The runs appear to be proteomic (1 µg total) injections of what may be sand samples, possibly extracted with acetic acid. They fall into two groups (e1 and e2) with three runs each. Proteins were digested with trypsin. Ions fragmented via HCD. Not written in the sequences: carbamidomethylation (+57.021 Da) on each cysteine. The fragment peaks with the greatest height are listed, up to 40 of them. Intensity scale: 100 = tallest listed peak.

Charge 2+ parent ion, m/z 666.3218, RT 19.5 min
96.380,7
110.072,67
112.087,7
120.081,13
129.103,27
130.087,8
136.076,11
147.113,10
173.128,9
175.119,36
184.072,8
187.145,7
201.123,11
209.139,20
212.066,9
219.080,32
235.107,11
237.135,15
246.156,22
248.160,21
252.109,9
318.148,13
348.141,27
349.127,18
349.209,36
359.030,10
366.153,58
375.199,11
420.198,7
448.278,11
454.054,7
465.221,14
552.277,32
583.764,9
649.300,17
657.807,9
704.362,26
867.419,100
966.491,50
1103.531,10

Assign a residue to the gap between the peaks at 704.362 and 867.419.
It works out to 163.057, which fits tyrosine (Y) (residue mass 163.063).

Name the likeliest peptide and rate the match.
NNHVYSLEEAR (99%)

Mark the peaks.
y1 +R (175.12) | y2 +A (246.16) | y3 +E (375.20) | y6 +SLE (704.36) | y7 +Y (867.42) | y8 +V (966.49) | y9^2 +H (552.28) | b3 +NNH (366.15) | b4 +V (465.22) | b2-17 (212.07) | b3-18 (348.14) | b3-17 (349.13) | p-17^2 (657.81) | int(SL-28) (173.13) | int(SL) (201.12) | int(HV-28) (209.14) | int(HV) (237.14) | int(NH) (252.11) | imm H (110.07) | imm R-17 (112.09) | imm Y (136.08)

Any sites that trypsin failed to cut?
Missed sites: 0.

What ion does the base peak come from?
m/z 867.419 represents y7, namely the last 7 residues (YSLEEAR), charge 1+.